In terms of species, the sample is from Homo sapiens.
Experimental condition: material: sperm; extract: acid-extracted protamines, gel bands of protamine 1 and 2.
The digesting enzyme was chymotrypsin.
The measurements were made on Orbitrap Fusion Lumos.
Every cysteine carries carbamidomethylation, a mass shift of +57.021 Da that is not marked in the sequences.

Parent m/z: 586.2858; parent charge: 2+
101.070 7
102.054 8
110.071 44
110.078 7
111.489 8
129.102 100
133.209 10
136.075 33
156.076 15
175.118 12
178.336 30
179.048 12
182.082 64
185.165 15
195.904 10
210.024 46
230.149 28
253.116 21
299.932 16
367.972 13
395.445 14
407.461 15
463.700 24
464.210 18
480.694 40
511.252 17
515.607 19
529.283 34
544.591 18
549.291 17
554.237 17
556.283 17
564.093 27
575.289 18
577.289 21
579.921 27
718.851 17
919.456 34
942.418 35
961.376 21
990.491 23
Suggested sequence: TKMKETAEAY, moderate, 75%
Neutral mass: 1170.557 Da
Fragment annotation:
102.054	imm. E
136.075	imm. Y
182.082	y1+
230.149	b2+
253.116	y2+
554.237	y5+
577.289	p-H2O++
919.456	b8+
942.418	y8+
990.491	b9+